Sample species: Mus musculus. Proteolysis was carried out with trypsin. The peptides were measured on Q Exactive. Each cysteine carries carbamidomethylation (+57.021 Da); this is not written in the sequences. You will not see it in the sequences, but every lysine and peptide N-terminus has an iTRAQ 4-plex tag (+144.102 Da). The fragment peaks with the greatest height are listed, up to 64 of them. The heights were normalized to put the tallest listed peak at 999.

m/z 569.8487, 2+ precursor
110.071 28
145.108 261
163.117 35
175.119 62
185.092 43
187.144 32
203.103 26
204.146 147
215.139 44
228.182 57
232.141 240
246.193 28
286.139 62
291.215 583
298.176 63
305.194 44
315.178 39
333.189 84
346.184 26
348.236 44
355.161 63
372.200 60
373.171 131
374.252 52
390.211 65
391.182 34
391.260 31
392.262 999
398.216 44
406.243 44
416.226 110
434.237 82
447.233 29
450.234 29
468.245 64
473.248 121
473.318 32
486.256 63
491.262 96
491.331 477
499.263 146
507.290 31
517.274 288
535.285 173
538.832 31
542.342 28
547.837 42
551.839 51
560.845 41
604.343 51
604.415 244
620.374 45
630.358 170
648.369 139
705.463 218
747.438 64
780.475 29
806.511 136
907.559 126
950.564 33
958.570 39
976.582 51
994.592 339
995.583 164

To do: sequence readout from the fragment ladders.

Precursor m/z = 569.8487, charge = 2+, neutral mass = 1137.683 Da.

y series, read from the C-terminus, starting from water plus a proton (19.018):
y1 291.215: +272.197 = K(+144.10)
y2 392.262: +101.047 = T
y3 491.331: +99.069 = V
y4 604.415: +113.084 = L/I
y5 705.463: +101.048 = T
y6 806.511: +101.048 = T
y7 907.559: +101.048 = T
From the last y ion to the intact peptide (MH+): 231.13 = S with the terminal +144.10

We read the b series from the N-terminus, starting from a proton (1.007):
b1 232.141: +231.134 = S with the terminal +144.10
b2 333.189: +101.048 = T
b3 434.237: +101.048 = T
b4 535.285: +101.048 = T
b5 648.369: +113.084 = L/I
b6 747.438: +99.069 = V
What remains between the final b ion and the whole peptide (MH+, less water)? 373.24 = perhaps K(+144.10) + T (order unknown)

The peptide in the match is STTTLVTK, at 1137.685 Da by calculation. The masses do not tell L from I, so that choice is not read from the ladders.

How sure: 99%
Peaks accounted for: 145.11 (whole tag) | 185.09 (internal TT-H2O) | 187.14 (internal TL-CO) | 203.10 (internal TT) | 204.15 (a1) | 215.14 (internal TL) | 232.14 (b1) | 291.22 (y1) | 305.19 (a2) | 315.18 (b2-H2O) | 333.19 (b2) | 374.25 (y2-H2O) | 392.26 (y2) | 406.24 (a3) | 416.23 (b3-H2O) | 434.24 (b3) | 473.32 (y3-H2O) | 491.33 (y3) | 507.29 (a4) | 517.27 (b4-H2O) | 535.29 (b4) | 560.85 (precursor-H2O++) | 604.42 (y4) | 620.37 (a5) | 630.36 (b5-H2O) | 648.37 (b5) | 705.46 (y5) | 747.44 (b6) | 806.51 (y6) | 907.56 (y7)